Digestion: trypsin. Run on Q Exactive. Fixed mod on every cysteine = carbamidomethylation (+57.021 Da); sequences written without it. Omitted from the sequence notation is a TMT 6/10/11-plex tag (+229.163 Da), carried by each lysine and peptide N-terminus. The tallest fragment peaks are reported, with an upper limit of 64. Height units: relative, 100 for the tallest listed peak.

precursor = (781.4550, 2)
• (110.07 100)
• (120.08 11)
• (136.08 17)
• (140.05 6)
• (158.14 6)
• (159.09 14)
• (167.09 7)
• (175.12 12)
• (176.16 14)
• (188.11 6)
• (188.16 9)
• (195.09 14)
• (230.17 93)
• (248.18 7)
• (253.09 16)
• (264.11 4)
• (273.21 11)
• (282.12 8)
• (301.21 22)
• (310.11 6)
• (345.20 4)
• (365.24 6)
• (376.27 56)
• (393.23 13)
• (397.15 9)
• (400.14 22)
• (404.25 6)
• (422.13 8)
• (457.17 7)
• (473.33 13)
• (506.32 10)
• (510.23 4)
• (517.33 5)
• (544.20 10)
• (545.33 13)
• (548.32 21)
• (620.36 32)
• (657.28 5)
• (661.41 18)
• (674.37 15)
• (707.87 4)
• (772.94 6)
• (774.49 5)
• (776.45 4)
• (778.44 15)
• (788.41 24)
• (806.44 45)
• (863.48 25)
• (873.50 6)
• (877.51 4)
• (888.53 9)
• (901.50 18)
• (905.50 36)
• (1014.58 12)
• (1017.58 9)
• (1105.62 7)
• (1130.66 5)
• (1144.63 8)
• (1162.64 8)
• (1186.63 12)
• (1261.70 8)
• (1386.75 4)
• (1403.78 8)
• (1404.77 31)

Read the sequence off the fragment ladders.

The 2+ precursor at m/z 781.4550 corresponds to a neutral mass of 1560.895 Da.

Here is the y series, read from the C-terminus and starting from water plus a proton (19.018):
y1 376.27: +357.25 = K(+229.16)
y3 548.32: +172.05 = perhaps D + G (order unknown)
y4 661.41: +113.09 = L/I
y5 774.49: +113.08 = L/I
y6 888.53: +114.04 = N
y7 1017.58: +129.05 = E
y8 1130.66: +113.08 = L/I
y9 1261.70: +131.04 = M
Delta mass, final y ion to intact peptide (MH+): 300.20 = A with the terminal +229.16

The b ladder begins at 1.007 (a proton) and is read from the N-terminus:
b1 301.21: +300.20 = A with the terminal +229.16
b3 545.33: +244.12 = perhaps F + P, or L/I + M (order unknown)
b4 674.37: +129.04 = E
b5 788.41: +114.04 = N
b6 901.50: +113.09 = L/I
b7 1014.58: +113.08 = L/I
b9 1186.63: +172.05 = perhaps D + G (order unknown)
Last b ion to whole peptide (MH+, less water): 357.26 = K(+229.16)

These singly charged ions give only part of the sequence: AMLENLL{172.05}K. L = Leu or Ile.

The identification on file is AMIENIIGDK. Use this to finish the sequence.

The gap of 172.05 is GD, calculated 172.048.
Calculated mass 1560.895 Da; observed 1560.895 Da.

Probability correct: 99%
Annotation: 376.27 y1, 548.32 y3, 661.41 y4, 774.49 y5, 888.53 y6, 1017.58 y7, 1130.66 y8, 1261.70 y9, 301.21 b1, 545.33 b3, 674.37 b4, 788.41 b5, 901.50 b6, 1014.58 b7, 1186.63 b9, 273.21 a1, 404.25 a2, 517.33 a3, 873.50 a6, 772.94 precursor-NH3++, 230.17 tag ion